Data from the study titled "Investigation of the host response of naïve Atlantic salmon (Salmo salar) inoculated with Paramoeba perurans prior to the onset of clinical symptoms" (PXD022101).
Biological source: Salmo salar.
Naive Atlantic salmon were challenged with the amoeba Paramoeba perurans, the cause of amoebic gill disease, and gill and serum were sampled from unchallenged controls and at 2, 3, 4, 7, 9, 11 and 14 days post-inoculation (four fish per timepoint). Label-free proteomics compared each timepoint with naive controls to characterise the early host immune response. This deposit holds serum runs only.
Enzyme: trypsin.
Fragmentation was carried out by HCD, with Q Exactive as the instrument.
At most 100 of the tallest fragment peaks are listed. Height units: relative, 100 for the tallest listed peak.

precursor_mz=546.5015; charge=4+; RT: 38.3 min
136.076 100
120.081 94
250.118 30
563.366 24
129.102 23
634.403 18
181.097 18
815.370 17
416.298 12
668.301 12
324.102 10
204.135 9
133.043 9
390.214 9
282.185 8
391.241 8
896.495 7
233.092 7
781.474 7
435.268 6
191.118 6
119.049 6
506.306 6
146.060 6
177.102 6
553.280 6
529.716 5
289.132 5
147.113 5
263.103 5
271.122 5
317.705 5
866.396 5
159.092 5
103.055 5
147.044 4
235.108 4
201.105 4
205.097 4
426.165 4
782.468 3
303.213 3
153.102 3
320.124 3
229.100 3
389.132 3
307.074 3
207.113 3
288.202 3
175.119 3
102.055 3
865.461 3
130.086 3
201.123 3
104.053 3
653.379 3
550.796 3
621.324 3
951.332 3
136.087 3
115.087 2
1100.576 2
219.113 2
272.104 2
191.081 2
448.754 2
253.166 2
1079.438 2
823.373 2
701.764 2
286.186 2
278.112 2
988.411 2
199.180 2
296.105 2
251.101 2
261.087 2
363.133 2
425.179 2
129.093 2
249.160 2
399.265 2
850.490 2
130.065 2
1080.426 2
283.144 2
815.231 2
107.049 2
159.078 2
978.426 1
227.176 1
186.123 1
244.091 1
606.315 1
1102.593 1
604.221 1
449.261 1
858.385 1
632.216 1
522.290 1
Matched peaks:
147.113 → y1
303.213 → y2
416.298 → y3
563.366 → y4
282.185 → y4²⁺
634.403 → y5
317.705 → y5²⁺
781.474 → y6
391.241 → y6²⁺
896.495 → y7
448.754 → y7²⁺
522.290 → y8²⁺
1100.576 → y9
550.796 → y9²⁺
866.396 → y14²⁺
324.102 → b2
701.764 → b11²⁺
129.102 → y1-H2O
130.086 → y1-NH3
286.186 → y2-NH3
399.265 → y3-NH3
606.315 → y10-H2O²⁺
296.105 → a2
177.102 → int(GF-CO)
191.118 → int(FA-CO)
201.105 → int(PM-CO)
205.097 → int(GF)
219.113 → int(FA)
229.100 → int(PM)
235.108 → int(FD-CO)
244.091 → int(NE)
263.103 → int(FD)
289.132 → int(C(cam)K)
320.124 → int(GFD)
389.132 → int(PMC(cam))
632.216 → int(PMC(cam)NE)
102.055 → imm E
104.053 → imm M
120.081 → imm F
133.043 → imm C(cam)
136.076 → imm Y
Leading candidate: YC(cam)KPMC(cam)NEGFDFAFLRK (prob. 0.99)
Mods: carbamidomethylation on C2 and carbamidomethylation on C6; Formula: C98H143N25O26S3; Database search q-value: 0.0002; Protein: Uncharacterized protein si:ch1073-126c3.2 (si:ch1073-126c3.2, A0A1S3SDM0); Residues: 119-135; Precursor neutral mass: 2181.977 Da; Order taken from the database: Y1-C2, P4-E8